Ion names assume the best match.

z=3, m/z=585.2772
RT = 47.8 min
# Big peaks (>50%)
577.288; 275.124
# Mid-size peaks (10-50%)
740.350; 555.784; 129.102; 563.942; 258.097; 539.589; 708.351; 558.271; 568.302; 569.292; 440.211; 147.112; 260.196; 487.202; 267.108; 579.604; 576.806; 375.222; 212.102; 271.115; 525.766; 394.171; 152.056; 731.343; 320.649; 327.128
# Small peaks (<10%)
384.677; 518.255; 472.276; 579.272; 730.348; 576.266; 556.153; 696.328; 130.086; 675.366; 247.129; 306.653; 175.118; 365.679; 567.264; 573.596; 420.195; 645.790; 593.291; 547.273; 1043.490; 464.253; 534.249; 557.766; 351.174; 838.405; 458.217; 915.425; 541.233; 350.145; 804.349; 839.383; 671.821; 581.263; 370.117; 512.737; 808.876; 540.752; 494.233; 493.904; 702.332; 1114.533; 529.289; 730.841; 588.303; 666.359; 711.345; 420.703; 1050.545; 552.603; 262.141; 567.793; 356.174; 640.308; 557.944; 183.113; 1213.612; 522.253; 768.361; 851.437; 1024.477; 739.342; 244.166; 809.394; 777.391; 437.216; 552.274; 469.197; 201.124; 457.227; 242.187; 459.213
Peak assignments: 147.112 (y1); 351.174 (y3); 464.253 (y4); 593.291 (y5); 730.348 (y6); 365.679 (y6^2+); 915.425 (y8); 458.217 (y8^2+); 1043.490 (y10); 522.253 (y10^2+); 1114.533 (y11); 557.766 (y11^2+); 1213.612 (y12); 671.821 (y13^2+); 740.350 (y14^2+); 493.904 (y14^3+); 808.876 (y15^2+); 539.589 (y15^3+); 275.124 (b2); 541.233 (b4); 271.115 (b4^2+); 320.649 (b5^2+); 711.345 (b6); 356.174 (b6^2+); 768.361 (b7); 384.677 (b7^2+); 839.383 (b8); 420.195 (b8^2+); 1024.477 (b10); 512.737 (b10^2+); 581.263 (b11^2+); 645.790 (b12^2+); 702.332 (b13^2+); 730.841 (b14^2+); 804.349 (b15^2+); 129.102 (y1-H2O); 130.086 (y1-NH3); 576.266 (y5-NH3); 420.703 (y7-H2O^2+); 851.437 (y8-CH4SO); 525.766 (y11-CH4SO^2+); 708.351 (y14-CH4SO^2+); 731.343 (y14-H2O^2+); 394.171 (b3-H2O); 247.129 (a2); 563.942 (prec-CH4SO^3+); 579.272 (prec-H2O^3+); 579.604 (prec-NH3^3+); 437.216 (int. HEVA)
Suggested sequence: HHHEVAGAGQHELGM(ox)K [high]
Modifications: oxidation on M15 | Chemical formula: C73H112N26O23S | Theoretical neutral mass: 1752.8114 Da | Matched intensity: 49% | Cleavages seen: 14 of 15 | Order not fixed by the main ion series: G9-Q10

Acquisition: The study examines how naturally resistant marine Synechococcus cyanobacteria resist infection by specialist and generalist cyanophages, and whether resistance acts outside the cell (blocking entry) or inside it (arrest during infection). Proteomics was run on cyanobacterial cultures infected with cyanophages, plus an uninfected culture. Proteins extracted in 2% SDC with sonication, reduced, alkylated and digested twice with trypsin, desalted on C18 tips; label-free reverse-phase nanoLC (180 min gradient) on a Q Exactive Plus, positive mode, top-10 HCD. The enzyme used for digestion was trypsin. Fragmentation used: HCD.